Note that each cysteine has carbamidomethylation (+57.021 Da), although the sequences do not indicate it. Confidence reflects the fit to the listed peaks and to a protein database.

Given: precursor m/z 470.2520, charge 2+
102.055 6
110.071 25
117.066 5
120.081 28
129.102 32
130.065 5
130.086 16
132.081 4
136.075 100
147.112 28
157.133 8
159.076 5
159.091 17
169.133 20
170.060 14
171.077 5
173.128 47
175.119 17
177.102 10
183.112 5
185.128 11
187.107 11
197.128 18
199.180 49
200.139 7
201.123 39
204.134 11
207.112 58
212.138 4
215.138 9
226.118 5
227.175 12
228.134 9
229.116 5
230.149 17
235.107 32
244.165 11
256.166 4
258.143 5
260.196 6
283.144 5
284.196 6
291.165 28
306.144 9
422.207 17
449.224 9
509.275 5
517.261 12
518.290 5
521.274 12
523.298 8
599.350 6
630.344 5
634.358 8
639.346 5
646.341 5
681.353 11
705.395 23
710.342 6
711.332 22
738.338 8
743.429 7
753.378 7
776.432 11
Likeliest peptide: YAALVMSGK
Match probability: 99%
Modified residues: none | Monoisotopic mass: 938.4895 Da | Precursor mass error: -0.1 ppm | Matched intensity: 42% | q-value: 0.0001
Interpreted peaks:
mz,ion
147.112,y1 +K
204.134,y2 +G
291.165,y3 +S
422.207,y4 +M
521.274,y5 +V
634.358,y6 +L
705.395,y7 +A
776.432,y8 +A
235.107,b2 +YA
306.144,b3 +A
129.102,y1-H2O
130.086,y1-NH3
187.107,y2-NH3
207.112,a2
256.166,int(AAL)
284.196,int(ALV)
136.075,Imm-Y

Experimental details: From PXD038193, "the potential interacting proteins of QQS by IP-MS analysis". The sample derives from Arabidopsis thaliana. The study looks for proteins that interact with QQS in Arabidopsis anthers at flower stages 12-15. Anthers from plants overexpressing tagged QQS (35S:QQS-Flag or 35S:QQS-GFP) and from wild type were immunoprecipitated with anti-FLAG or anti-GFP and analysed by MS. Wild type serves as the background control for each tag. Anthers at flower stages 12-15 were collected; proteins were immunoprecipitated via the FLAG or GFP tag and analysed by LC-MS/MS on an LTQ instrument. Recorded for this sample: material: anthers; time: flower stage 12-15; genotype: wild type; extract: anti-FLAG immunoprecipitation. The peptides result from digestion with trypsin. Acquired on LTQ with HCD.